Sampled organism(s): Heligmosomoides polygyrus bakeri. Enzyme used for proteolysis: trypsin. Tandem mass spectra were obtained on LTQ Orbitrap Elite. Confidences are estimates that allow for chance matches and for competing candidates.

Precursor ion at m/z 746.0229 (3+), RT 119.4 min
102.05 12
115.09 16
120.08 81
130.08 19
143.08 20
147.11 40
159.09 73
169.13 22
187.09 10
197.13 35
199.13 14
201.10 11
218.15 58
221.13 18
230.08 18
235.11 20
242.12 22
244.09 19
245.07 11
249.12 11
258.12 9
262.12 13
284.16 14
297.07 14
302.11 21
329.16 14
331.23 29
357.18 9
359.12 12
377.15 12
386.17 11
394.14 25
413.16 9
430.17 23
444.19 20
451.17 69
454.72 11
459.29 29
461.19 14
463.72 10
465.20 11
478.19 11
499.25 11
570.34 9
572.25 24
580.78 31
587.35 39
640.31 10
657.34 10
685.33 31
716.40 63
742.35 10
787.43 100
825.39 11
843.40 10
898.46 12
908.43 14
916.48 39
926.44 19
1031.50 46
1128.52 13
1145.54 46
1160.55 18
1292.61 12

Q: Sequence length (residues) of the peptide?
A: It has 20 residues.

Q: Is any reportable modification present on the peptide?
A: Yes, it bears deamidation on Q15.

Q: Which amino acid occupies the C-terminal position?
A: That is lysine (K).

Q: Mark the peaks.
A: y2 +AK 218.15 | y3 +L 331.23 | y5 +QQ 587.35 | y6 +Q(deam) 716.40 | y7 +A 787.43 | y8 +E 916.48 | y9 +D 1031.50 | y10 +N 1145.54 | y11 +F 1292.61 | b2 +AA 143.08 | b3 +W 329.16 | b4 +D 444.19 | b5 +Q 572.25 | b6 +L 685.33 | b7 +G 742.35 | b8 +T 843.40 | y8-H2O 898.46 | y10-NH3 1128.52 | b8-H2O 825.39 | b9-H2O 926.44 | a2 115.09 | a6 657.34 | internal DQ 244.09 | internal TF 249.12 | internal AW 258.12 | internal FN 262.12 | internal WD 302.11 | internal DQL 357.18 | internal NDE 359.12 | internal FND 377.15 | internal Q(deam)QQ 386.17 | internal WDQ 430.17 | internal TFND 478.19 | internal Q(deam)QQL 499.25 | E immonium 102.05 | F immonium 120.08 | W immonium 159.09

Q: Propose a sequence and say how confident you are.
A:
1) AAWDQLGTTFNDEAQ(deam)QQLAK, 98%

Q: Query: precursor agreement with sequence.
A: With a calculated m/z of 746.0221, the error comes to +1.1 ppm.

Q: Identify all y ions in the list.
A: y2, y3, y5, y6, y7, y8, y9, y10 and y11.